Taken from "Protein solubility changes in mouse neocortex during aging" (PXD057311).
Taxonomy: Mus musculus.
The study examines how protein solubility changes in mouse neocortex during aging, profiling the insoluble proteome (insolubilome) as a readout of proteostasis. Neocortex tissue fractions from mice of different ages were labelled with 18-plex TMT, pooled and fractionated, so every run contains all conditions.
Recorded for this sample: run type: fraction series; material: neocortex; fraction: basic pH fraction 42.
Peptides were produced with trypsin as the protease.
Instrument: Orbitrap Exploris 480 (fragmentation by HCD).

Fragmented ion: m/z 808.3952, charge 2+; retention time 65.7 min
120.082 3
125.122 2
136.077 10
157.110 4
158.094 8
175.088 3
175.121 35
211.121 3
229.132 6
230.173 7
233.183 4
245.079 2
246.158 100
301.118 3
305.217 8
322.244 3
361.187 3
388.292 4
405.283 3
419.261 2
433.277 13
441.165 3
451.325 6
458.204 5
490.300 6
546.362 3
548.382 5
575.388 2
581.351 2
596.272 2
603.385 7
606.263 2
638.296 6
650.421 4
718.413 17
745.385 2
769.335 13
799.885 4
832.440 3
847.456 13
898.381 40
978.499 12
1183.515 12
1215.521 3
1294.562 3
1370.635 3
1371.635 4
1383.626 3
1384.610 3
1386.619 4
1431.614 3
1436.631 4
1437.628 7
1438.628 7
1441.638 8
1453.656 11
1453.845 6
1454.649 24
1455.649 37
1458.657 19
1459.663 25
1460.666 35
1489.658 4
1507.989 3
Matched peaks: 175.12 y1+, 246.16 y2+, 361.19 y3+, 638.30 y5+, 769.34 y6+, 898.38 y7+, 1183.52 y10+, 433.28 b1+, 490.30 b2+, 603.39 b3+, 718.41 b4+, 847.46 b5+, 978.50 b6+, 1370.64 b9+, 157.11 y1-H2O+, 158.09 y1-NH3+, 229.13 y2-NH3+, 458.20 y4-NH3+, 405.28 a1+, 575.39 a3+, 799.89 parent-NH3++, 245.08 internal DE, 301.12 internal NDA, 136.08 Y immonium, 305.22 whole tag, 1371.64 b9+ M+1
Candidate sequences:
1. (tmtpro)-QGLDEMYNDAR - 0.99
PTMs: a TMTpro tag on the N-terminus | Calculated mass: 1614.7633 Da | Intensity explained: 55% | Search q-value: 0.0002 | Protein match: RUN and FYVE domain-containing protein 2 (Rufy2, Q8R4C2) | Location: 292-302 | Taxon: Mus musculus | Stretches of unproven order: Y7-N8